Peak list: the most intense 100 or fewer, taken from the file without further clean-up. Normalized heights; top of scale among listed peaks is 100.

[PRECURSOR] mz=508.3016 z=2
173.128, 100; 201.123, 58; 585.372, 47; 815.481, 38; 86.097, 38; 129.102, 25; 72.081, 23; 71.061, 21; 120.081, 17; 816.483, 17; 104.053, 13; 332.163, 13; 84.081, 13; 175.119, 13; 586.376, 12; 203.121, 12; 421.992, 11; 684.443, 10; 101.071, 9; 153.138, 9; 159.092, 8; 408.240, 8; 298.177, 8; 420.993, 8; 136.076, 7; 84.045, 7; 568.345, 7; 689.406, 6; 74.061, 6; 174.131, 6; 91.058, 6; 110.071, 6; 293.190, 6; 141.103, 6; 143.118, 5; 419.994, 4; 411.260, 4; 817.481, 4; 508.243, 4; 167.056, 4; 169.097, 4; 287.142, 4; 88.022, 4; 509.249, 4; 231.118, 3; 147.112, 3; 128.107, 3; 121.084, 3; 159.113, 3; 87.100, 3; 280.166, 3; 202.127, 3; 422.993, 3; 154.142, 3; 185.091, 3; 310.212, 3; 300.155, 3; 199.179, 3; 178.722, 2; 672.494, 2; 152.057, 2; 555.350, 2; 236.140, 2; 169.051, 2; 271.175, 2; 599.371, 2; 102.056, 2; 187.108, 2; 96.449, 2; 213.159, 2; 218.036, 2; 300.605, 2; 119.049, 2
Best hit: TVMVPSLLR - highly likely
Modified residues: none
Precursor mass error: -0.9 ppm
Explained intensity: 65%
Species: Homo sapiens
Observed mass: 1014.589 Da
Peak assignments:
- 175.119: y1
- 585.372: y5
- 293.190: y5++
- 684.443: y6
- 815.481: y7
- 408.240: y7++
- 201.123: b2
- 332.163: b3
- 271.175: y2-NH3
- 568.345: y5-NH3
- 74.061: a1
- 173.128: a2
- 185.091: int PS
- 203.121: int VM-CO
- 231.118: int VM
- 280.166: int PSL-H2O
- 298.177: int PSL
- 411.260: int PSLL
- 72.081: immonium V
- 86.097: immonium L/I
- 104.053: immonium M
- 87.100: immonium L/I iso1
- 174.131: a2 iso1
- 202.127: b2 iso1
- 586.376: y5 iso1
- 816.483: y7 iso1
- 817.481: y7 iso2

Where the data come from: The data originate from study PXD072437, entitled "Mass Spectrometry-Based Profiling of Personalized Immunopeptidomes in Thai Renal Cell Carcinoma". Organism: Homo sapiens. The sample: material: kidney tumour tissue; clinical group: renal cell carcinoma; extract: HLA class I immunopeptides (W6/32 immunoprecipitation); fraction: 5. Sample preparation did not include digestion with a protease. The mass spectrometer used for acquisition was Q Exactive HF.